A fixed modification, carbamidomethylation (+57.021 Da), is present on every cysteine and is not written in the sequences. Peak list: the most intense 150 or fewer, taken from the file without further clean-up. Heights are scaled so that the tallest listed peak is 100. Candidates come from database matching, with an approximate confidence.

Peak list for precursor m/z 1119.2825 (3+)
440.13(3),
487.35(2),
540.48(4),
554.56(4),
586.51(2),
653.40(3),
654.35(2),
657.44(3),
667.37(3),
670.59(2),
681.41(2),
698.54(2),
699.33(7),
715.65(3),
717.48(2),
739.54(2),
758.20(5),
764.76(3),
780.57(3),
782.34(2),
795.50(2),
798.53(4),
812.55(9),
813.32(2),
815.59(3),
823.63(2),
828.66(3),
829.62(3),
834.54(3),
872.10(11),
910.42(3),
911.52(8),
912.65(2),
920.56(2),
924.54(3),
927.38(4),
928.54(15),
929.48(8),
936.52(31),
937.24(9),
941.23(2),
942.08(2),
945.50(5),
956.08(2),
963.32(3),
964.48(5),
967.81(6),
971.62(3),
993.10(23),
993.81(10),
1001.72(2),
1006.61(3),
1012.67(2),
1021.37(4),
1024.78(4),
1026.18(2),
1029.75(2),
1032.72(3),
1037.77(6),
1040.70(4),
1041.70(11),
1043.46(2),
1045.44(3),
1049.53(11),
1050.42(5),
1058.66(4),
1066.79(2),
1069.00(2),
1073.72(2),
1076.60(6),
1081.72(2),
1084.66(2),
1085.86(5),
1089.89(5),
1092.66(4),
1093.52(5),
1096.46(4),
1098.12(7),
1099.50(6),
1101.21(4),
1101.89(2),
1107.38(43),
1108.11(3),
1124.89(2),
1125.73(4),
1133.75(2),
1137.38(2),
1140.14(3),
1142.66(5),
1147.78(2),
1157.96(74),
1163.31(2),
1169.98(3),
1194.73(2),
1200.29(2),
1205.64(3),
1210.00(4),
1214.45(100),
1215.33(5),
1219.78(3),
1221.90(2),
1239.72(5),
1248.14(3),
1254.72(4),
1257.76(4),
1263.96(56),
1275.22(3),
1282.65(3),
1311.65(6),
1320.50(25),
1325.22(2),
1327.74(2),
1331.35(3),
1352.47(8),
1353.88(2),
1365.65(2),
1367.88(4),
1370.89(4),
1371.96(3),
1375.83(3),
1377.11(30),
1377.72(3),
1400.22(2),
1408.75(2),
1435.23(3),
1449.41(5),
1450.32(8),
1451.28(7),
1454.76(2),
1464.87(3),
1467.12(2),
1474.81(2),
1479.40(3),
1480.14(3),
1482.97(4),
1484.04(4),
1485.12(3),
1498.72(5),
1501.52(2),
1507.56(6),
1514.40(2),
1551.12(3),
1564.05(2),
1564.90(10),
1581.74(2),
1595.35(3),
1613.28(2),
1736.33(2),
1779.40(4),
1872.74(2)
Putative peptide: NLDLFLLVITDILENDSLALAIGNEAAKVEK as its M+1 isotope, probability 75%
Observed mass: 3354.826 Da (M+1 peak)
Fragment ions:
ion	m/z
b7-NH3+	812.55
b7+	829.62
y17++	872.10
b8+	928.54
b8+ M+1	929.48
y18++	936.52
y9+	945.50
y19++	993.10
b9+	1041.70
y20++	1049.53
y10+	1058.66
y21++	1107.38
b10+	1142.66
y22++	1157.96
y23++	1214.45
b11-H2O+	1239.72
b11+	1257.76
y24++	1263.96
y25++	1320.50
b12+	1370.89
b12+ M+1	1371.96
y26++	1377.11
y27++	1450.32

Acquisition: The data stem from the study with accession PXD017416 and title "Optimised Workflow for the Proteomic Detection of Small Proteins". Sample organism: Bacillus subtilis subsp. subtilis str. 168. Sample conditions: strain: 168 trp+; material: cells; extract: Lys-C digest; method: LTQ Orbitrap Elite, CID. Fragmented by CID. MS2 resolution: low (0.5 m/z tolerance).